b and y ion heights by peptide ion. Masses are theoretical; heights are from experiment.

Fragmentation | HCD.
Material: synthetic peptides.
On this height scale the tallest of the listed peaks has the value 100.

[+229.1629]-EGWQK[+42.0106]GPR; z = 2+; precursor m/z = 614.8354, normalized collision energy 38
175.119; 22 = y1
272.172; 16 = y2
329.193; 27 = y3
359.213; 51 = b1
416.234; 25 = b2
450.742; 11 = b5^2
479.253; 5 = b6^2
499.299; 19 = y4
602.314; 44 = b3
627.357; 19 = y5
730.372; 75 = b4
813.437; 18 = y6
870.458; 100 = y7
900.478; 60 = b5
957.499; 54 = b6

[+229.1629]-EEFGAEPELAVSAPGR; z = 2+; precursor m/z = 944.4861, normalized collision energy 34
175.119; 16 = y1
232.140; 2 = y2
329.193; 48 = y3
359.213; 62 = b1
400.230; 18 = y4
487.262; 28 = y5
488.255; 87 = b2
586.331; 12 = y6
635.324; 32 = b3
657.368; 14 = y7
692.345; 25 = b4
763.382; 40 = b5
770.452; 29 = y8
892.425; 100 = b6
899.495; 3 = y9
989.478; 3 = b7
996.547; 91 = y10
1118.520; 25 = b8
1125.590; 15 = y11
1196.627; 7 = y12
1231.604; 9 = b9
1253.648; 24 = y13
1302.641; 10 = b10
1400.717; 20 = y14
1401.710; 16 = b11
1488.742; 3 = b12
1529.759; 11 = y15
1559.779; 3 = b13

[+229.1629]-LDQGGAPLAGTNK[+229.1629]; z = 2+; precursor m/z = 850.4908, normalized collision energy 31
343.254; 26 = b1
376.276; 21 = y1
458.281; 82 = b2
490.319; 13 = y2
586.340; 23 = b3
591.366; 4 = y3
643.361; 15 = b4
648.388; 33 = y4
700.383; 18 = b5
719.425; 26 = y5
771.420; 74 = b6
832.509; 9 = y6
868.473; 3 = b7
929.562; 100 = y7
981.557; 24 = b8
1000.599; 10 = y8
1052.594; 18 = b9
1057.620; 13 = y9
1109.615; 3 = b10
1114.642; 27 = y10
1210.663; 4 = b11
1242.700; 47 = y11
1324.706; 10 = b12
1357.727; 25 = y12

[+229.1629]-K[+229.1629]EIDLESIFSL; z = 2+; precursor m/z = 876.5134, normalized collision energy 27
366.202; 6 = y3
479.286; 1 = y4
529.337; 3 = b5^2
566.318; 1 = y5
587.428; 1 = b1
593.858; 15 = b6^2
637.374; 42 = b7^2
693.916; 88 = b8^2
716.471; 1 = b2
767.450; 100 = b9^2
808.445; 2 = y7
810.966; 56 = b10^2
829.555; 1 = b3
944.582; 5 = b4
1057.666; 2 = b5
1186.708; 4 = b6
1273.740; 3 = b7
1386.824; 5 = b8
1533.893; 1 = b9

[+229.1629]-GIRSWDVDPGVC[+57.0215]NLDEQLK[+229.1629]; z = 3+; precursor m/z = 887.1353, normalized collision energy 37
278.692; 2 = b3^2
322.208; 1 = b4^2
376.276; 21 = y1
400.276; 1 = b2
472.761; 30 = b6^2
489.360; 13 = y2
522.295; 4 = b7^2
556.377; 1 = b3
579.809; 100 = b8^2
617.418; 8 = y3
628.335; 2 = b9^2
656.846; 12 = b10^2
706.380; 5 = b11^2
746.461; 11 = y4
751.398; 2 = y11^2
786.396; 3 = b12^2
843.417; 4 = b13^2
861.488; 12 = y5
944.515; 7 = b6
957.472; 1 = b15^2
974.572; 3 = y6
1043.583; 2 = b7
1088.615; 3 = y7
1142.565; 1 = b18^2
1158.610; 16 = b8
1248.646; 3 = y8
1312.685; 2 = b10
1501.788; 3 = y11

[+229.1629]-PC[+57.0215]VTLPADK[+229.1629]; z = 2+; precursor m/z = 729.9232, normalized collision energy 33
376.276; 100 = y1
487.254; 21 = b2
491.303; 7 = y2
586.322; 21 = b3
659.393; 100 = y4
687.370; 43 = b4
772.477; 29 = y5
800.454; 50 = b5
873.524; 21 = y6
1083.571; 21 = b8

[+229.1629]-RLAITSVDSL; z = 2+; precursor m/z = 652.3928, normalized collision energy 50
132.102; 100 = y1
219.134; 58 = y2
386.271; 79 = b1
392.766; 27 = b5^2
436.282; 44 = b6^2
499.355; 23 = b2
543.329; 19 = b8^2
570.393; 57 = b3
683.477; 24 = b4
784.524; 12 = b5
871.556; 24 = b6
1085.652; 9 = b8

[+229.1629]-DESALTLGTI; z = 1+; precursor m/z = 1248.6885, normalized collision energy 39
132.102; 1 = y1
233.150; 1 = y2
345.197; 43 = b1
474.240; 45 = b2
561.272; 75 = b3
632.309; 100 = b4
745.393; 52 = b5
846.441; 22 = b6
959.525; 3 = b7
1016.546; 4 = b8

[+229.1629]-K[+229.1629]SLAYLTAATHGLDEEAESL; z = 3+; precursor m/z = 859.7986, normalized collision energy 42
110.071; 100 = imm(H)
132.102; 17 = y1
219.134; 19 = y2
294.218; 7 = b1^2
337.734; 15 = b2^2
394.276; 25 = b3^2
429.794; 47 = b4^2
511.326; 66 = b5^2
567.868; 55 = b6^2
587.428; 11 = b1
618.392; 78 = b7^2
653.910; 65 = b8^2
674.460; 6 = b2
689.429; 67 = b9^2
739.953; 34 = b10^2
787.544; 7 = b3
808.482; 2 = b11^2
836.993; 6 = b12^2
858.581; 14 = b4
951.048; 4 = b14^2
1015.570; 2 = b15^2
1021.645; 13 = b5
1134.729; 8 = b6
1235.776; 5 = b7
1306.813; 5 = b8
1377.851; 4 = b9
1478.898; 3 = b10

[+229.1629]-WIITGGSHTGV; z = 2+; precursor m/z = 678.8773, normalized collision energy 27
276.155; 7 = y3
413.214; 9 = y4
416.250; 5 = b1
500.246; 2 = y5
529.334; 5 = b2
541.303; 57 = b8^2
557.268; 1 = y6
591.827; 100 = b9^2
614.289; 4 = y7
620.338; 35 = b10^2
642.418; 7 = b3
715.337; 5 = y8
743.465; 4 = b4
800.487; 2 = b5
828.421; 3 = y9
857.508; 4 = b6
941.505; 2 = y10
944.540; 17 = b7
1081.599; 5 = b8

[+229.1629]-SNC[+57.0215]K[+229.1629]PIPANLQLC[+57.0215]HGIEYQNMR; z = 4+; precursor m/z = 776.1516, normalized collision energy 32
175.119; 24 = y1
474.770; 26 = b4^2
523.297; 4 = b5^2
574.269; 27 = y9^2
579.839; 100 = b6^2
654.285; 7 = y10^2
663.884; 19 = b8^2
698.045; 13 = b14^3
711.324; 21 = y5
717.052; 20 = b15^3
720.905; 80 = b9^2
754.747; 51 = b16^3
777.447; 42 = b10^2
797.761; 13 = b17^3
840.367; 27 = y6
841.477; 66 = b11^2
898.019; 28 = b12^2
948.534; 8 = b4
953.451; 22 = y7
972.464; 25 = y16^2
978.034; 21 = b13^2
1010.472; 67 = y8
1147.531; 34 = y9
1158.671; 15 = b6
1307.562; 19 = y10
1420.646; 8 = y11